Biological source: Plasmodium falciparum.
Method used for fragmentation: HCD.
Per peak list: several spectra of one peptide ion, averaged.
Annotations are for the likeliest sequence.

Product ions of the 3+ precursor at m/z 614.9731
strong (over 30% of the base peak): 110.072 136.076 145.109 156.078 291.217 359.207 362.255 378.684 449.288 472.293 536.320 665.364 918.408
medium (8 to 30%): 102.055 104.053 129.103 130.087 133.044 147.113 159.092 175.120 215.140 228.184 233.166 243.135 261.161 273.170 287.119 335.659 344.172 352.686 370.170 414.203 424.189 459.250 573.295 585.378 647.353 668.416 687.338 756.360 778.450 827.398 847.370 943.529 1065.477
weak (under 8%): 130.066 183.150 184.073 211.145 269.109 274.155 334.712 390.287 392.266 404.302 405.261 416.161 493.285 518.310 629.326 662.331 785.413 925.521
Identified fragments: 291.217 = y1, 362.255 = y2, 449.288 = y3, 536.320 = y4, 665.364 = y5, 778.450 = y6, 925.521 = y7, 273.170 = b1, 459.250 = b2, 573.295 = b3, 687.338 = b4, 847.370 = b5, 918.408 = b6, 1065.477 = b7, 518.310 = y4-H2O, 647.353 = y5-H2O, 102.055 = immonium E, 133.044 = immonium C(cam), 159.092 = immonium W, 145.109 = tag ion
Best hit: (+144.10)-QWNNC(+57.02)AFLESSAK(+144.10) (0.99)
Molecular formula: C75[13C]6H123N21[15N]2O24S; Calculated mass: 1841.8974 Da; Intensity explained: 42%; Order taken from the database: none